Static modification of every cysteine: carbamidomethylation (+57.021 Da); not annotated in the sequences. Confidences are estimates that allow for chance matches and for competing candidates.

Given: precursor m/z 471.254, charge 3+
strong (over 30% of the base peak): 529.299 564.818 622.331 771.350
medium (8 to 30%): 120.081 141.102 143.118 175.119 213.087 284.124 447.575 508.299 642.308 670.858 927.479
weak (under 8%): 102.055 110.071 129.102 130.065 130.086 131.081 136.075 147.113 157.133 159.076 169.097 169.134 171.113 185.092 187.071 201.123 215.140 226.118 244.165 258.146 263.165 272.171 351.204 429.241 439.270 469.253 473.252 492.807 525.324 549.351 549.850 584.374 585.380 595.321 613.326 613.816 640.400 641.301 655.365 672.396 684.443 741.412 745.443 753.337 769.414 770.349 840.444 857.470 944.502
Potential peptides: {"APDALSANFPRPR": "very strong"}
Modified residues: none
Chemical formula: C62H98N20O18
Theoretical neutral mass: 1410.7368 Da
Matched intensity: 67%
Bond coverage: 10 of 12
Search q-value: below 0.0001
Observed mass: 1410.740 Da
Order taken from the database: A7-N8, P10-R11
Peaks accounted for:
- y11++, 622.331
- y10++, 564.818
- y9++, 529.299
- y12+++, 447.575
- b3, 284.124
- internal PD, 213.087
- y1, 175.119
- y12++, 670.858
- y8-NH3, 927.479
- a2, 141.102
- y4-NH3, 508.299
- immonium F, 120.081
- internal PD-CO, 185.092
- y7++, 429.241
- y8, 944.502
- internal SA, 159.076
- y4, 525.324
- y7, 857.470
- y11-H2O++, 613.326
- y2, 272.171
- b2, 169.097
- internal LS, 201.123
- internal DA, 187.071
- y7-NH3, 840.444
- y11-NH3++, 613.816
- y6-NH3, 769.414
- y5-NH3, 655.365
- internal SA-CO, 131.081
- y4++, 263.165
- y5, 672.396

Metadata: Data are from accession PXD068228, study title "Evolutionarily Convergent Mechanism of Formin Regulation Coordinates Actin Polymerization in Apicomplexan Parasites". The sample was sourced from Toxoplasma gondii ME49. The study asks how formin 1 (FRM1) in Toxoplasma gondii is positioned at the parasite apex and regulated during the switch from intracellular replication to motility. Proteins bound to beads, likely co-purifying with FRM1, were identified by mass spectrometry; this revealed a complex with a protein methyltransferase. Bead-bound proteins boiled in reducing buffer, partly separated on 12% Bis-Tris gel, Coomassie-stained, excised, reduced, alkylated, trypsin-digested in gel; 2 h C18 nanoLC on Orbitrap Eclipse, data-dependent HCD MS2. Recorded for this sample: strain: ME49; extract: in-gel tryptic digest. Proteins were subjected to digestion with trypsin. Acquired on Orbitrap Eclipse.